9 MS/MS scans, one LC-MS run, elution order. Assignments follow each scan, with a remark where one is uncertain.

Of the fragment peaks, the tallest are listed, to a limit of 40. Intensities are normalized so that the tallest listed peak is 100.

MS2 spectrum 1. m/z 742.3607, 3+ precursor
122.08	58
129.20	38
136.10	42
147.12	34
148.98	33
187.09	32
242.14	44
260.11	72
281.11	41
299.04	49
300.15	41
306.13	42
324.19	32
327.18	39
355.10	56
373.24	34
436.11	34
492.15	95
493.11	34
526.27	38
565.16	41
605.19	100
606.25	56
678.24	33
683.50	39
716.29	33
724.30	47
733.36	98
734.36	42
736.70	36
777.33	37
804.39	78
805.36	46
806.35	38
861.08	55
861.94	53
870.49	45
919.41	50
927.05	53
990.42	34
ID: TGTLIQGHEPEAGEAQLGEMR via the M+1 peak
Conf.: 0.98
Labelled peaks: b3 = 260.11 | y2 = 306.13 | b4 = 373.24 | y4 = 492.15 | y4 isotope = 493.11 | y5 = 605.19 | y6 = 733.36 | y6 isotope = 734.36 | y14²⁺ = 777.33 | y7 = 804.39 | y7 isotope = 805.36 | b9-H2O = 919.41 | y9 = 990.42

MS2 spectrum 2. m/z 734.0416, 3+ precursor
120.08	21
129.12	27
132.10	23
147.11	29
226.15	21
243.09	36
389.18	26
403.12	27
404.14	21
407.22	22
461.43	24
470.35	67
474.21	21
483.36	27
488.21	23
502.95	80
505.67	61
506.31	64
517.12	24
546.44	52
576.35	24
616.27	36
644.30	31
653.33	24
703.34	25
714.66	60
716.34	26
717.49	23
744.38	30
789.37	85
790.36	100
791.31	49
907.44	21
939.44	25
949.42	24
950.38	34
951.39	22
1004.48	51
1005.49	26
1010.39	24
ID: LGHVVM(ox)GNN(deam)AVSPYQQVIEK
Conf.: 0.60
Competing matches: LGHVVM(ox)GN(deam)NAVSPYQQVIEK 0.35
The peaks do not settle the modification site.
Labelled peaks (first sequence): y1-H2O = 129.12 | y1 = 147.11 | y3 = 389.18 | b4 = 407.22 | b9²⁺ = 470.35 | y4 = 488.21 | y8²⁺ = 502.95 | b10²⁺ = 505.67 | b5 = 506.31 | y9²⁺ or b11-H2O²⁺ = 546.44 | y5 = 616.27 | b6 = 653.33 | y6 = 744.38 | y7 = 907.44 | b9 = 939.44 | y8 = 1004.48 | y8 isotope = 1005.49 | b10 = 1010.39

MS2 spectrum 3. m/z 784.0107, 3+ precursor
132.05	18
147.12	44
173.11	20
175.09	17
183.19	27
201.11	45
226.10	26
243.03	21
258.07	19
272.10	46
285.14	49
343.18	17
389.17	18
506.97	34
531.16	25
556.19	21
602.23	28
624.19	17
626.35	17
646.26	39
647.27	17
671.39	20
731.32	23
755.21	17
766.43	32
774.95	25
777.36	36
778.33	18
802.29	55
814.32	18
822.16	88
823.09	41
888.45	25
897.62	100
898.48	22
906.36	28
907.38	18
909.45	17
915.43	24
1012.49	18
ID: NGLVEGTEQQEEEEMDEQVR via the M+1 peak
Conf.: 0.90
Labelled peaks: y1 = 175.09 | b3 = 285.14 | y6²⁺ = 389.17 | y4 = 531.16 | y5 = 646.26 | b7 = 671.39 | y12-H2O²⁺ = 766.43 | y6 = 777.36 | y6 isotope = 778.33 | y7 = 906.36 | y7 isotope = 907.38

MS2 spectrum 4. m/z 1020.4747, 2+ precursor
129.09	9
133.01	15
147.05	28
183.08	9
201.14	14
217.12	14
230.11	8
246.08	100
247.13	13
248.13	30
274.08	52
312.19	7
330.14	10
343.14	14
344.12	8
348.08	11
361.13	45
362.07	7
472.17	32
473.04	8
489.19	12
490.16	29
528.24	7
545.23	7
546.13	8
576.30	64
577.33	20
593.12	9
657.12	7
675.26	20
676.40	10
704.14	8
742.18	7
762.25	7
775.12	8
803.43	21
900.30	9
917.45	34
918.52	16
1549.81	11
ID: C(cam)LSEMTDEGVNQVSQITK via the M+1 peak
Conf.: 0.98
Labelled peaks: y1-H2O = 129.09 | a1 = 133.01 | y1 = 147.05 | y2-H2O = 230.11 | a2 = 246.08 | y2 = 248.13 | b2 = 274.08 | b3-H2O = 343.14 | b3 or y3 = 361.13 | b4-H2O = 472.17 | b4-H2O isotope = 473.04 | y4 = 489.19 | b4 = 490.16 | y10-H2O²⁺ = 528.24 | y5 = 576.30 | y5 isotope = 577.33 | a5 = 593.12 | y6 = 675.26 | y6 isotope = 676.40 | b6-H2O = 704.14 | y7 = 803.43 | y8 = 917.45 | y8 isotope = 918.52 | y14 = 1549.81

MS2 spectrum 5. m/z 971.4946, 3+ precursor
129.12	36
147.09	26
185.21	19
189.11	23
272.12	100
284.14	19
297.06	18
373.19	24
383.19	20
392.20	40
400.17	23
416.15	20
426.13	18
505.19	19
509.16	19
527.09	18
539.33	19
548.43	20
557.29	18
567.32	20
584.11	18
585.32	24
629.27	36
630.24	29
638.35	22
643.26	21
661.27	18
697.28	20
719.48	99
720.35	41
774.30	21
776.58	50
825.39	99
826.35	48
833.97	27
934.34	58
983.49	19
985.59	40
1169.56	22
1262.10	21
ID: TSTTN(deam)GGILTVSIDNPGAVQC(cam)PVTQKPR
Conf.: 0.85
Labelled peaks: b2 = 189.11 | y2 = 272.12 | b4-H2O = 373.19 | y3-NH3 = 383.19 | y3 = 400.17 | y9²⁺ = 557.29 | b12²⁺ = 567.32 | y5 = 629.27 | y13²⁺ = 719.48 | y14²⁺ = 776.58 | y7 = 825.39 | y7 isotope = 826.35 | y15²⁺ = 833.97 | y17²⁺ = 934.34 | y18²⁺ = 983.49 | y8 = 985.59 | y24²⁺ = 1262.10

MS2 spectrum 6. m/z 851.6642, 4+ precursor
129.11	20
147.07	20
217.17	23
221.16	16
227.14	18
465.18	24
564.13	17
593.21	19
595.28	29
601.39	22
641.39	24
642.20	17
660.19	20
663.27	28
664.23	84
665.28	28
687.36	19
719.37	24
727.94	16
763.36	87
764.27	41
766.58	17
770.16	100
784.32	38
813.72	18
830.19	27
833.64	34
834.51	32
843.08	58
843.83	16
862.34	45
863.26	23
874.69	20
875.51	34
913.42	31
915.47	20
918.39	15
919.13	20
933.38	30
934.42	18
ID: EKTDADVASQVSSAPSPSLLGEDGQAVVAQC(cam)ASK via the M+1 peak
Conf.: 0.90
Labelled peaks: y1 = 147.07 | y4 = 465.18 | y5 = 593.21 | b6 = 660.19 | y6 = 664.23 | y6 isotope = 665.28 | y7 = 763.36 | y7 isotope = 764.27 | b8 = 830.19 | y8 = 862.34 | y8 isotope = 863.26 | y18²⁺ or y9-H2O = 915.47 | y9 = 933.38 | y9 isotope = 934.42

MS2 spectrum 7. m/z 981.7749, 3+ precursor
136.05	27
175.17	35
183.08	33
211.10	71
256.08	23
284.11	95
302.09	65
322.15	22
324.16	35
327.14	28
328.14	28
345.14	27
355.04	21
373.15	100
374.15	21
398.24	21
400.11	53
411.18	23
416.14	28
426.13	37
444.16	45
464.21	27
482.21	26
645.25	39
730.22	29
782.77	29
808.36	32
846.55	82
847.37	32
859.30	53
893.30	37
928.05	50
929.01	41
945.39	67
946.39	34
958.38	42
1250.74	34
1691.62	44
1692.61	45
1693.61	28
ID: DSVAAPLLSAYYPDC(cam)VGMSPSC(cam)TSTHR via the M+1 peak
Conf.: 0.90
Labelled peaks: immonium Y = 136.05 | y1 = 175.17 | b3-H2O = 284.11 | b3 = 302.09 | b7²⁺ = 328.14 | a4 = 345.14 | b4-H2O = 355.04 | b4 = 373.15 | b4 isotope = 374.15 | a5 = 416.14 | b5-H2O = 426.13 | b5 = 444.16 | y8-H2O²⁺ = 464.21 | y4-H2O = 482.21 | y15²⁺ = 846.55 | y16²⁺ = 928.05 | y8 = 945.39 | y8 isotope = 946.39 | y15 = 1691.62 | y15 isotope = 1692.61

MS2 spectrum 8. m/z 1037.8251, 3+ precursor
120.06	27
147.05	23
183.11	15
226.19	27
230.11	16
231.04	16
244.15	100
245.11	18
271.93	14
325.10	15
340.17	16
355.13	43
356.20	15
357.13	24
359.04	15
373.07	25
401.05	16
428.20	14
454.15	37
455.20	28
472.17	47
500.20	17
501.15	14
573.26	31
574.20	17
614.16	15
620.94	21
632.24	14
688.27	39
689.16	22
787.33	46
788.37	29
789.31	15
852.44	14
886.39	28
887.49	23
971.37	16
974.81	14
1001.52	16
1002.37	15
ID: AAETVC(cam)PLEGTMSSGLFTQEDVVDTDLPK via the M+1 peak
Conf.: 0.90
Labelled peaks: immonium F = 120.06 | y1 = 147.05 | y2 = 244.15 | b3 = 271.93 | y3-NH3 = 340.17 | b4-H2O = 355.13 | y3 = 357.13 | b4 = 373.07 | b5-H2O or y4-H2O = 454.15 | y4 or b5 = 472.17 | y5 = 573.26 | b6-H2O = 614.16 | b6 = 632.24 | y6 = 688.27 | y6 isotope = 689.16 | y7 = 787.33 | y7 isotope = 788.37 | y8 = 886.39 | b9 = 971.37 | y9 = 1001.52

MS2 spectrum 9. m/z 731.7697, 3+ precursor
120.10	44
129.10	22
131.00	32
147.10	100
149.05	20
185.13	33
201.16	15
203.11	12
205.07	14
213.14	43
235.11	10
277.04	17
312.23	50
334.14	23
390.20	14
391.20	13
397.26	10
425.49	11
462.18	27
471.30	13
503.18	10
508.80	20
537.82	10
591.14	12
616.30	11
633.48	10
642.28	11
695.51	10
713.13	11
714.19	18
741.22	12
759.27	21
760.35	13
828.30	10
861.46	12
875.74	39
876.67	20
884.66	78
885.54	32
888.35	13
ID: VIVLPPLTDQTGTQLILTAAK via the M+1 peak
Conf.: 0.90
Labelled peaks: y1-H2O = 129.10 | y1 = 147.10 | a2 = 185.13 | y2-NH3 = 201.16 | b2 = 213.14 | b3 = 312.23 | y4 = 390.20 | a4 = 397.26 | b4 = 425.49 | y5 = 503.18 | y10²⁺ = 508.80 | y6 = 616.30 | y17²⁺ = 884.66

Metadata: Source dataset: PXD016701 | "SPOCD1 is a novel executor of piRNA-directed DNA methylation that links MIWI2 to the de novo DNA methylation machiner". In terms of species, the sample is from Mus musculus. The sample: material: foetal testis; time: embryonic day 16.5; genotype: Spocd1 HA-tagged (Spocd1HA/+); treatment: benzonase; extract: anti-HA immunoprecipitation. The enzyme used for digestion was trypsin. Acquisition details: instrument Orbitrap Fusion Lumos, fragmentation HCD. Fragments were measured at unit resolution, so match them within 0.5 m/z.